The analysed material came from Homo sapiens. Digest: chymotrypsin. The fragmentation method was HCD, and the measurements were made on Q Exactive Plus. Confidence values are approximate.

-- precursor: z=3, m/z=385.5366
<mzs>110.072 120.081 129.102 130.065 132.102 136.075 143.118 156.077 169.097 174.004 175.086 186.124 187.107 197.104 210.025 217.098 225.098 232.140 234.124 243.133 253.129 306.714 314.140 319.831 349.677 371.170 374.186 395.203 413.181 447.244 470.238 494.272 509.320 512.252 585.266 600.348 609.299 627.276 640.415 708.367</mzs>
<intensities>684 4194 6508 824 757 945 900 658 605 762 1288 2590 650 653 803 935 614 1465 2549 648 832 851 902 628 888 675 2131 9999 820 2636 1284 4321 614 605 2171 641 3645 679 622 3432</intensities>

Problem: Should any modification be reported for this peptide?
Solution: No modifications to list.

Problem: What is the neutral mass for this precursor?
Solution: Using (m/z − 1.00728) × 3, the mass is 1153.588 Da.

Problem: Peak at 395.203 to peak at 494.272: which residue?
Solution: Measured gap 99.069 versus residue mass 99.068: a match to valine (V).

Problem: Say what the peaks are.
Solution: 395.203 y3 +GRY, 494.272 y4 +V, 609.299 y5 +D, 708.367 y6 +V, 447.244 y8++ +GK, 234.124 a2, 186.124 int. GK, 120.081 immonium F, 136.075 immonium Y

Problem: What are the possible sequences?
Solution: NFGKVDVGRY (99%)

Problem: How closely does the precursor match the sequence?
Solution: The m/z calculates to 385.5366, so the error is 0.0 ppm.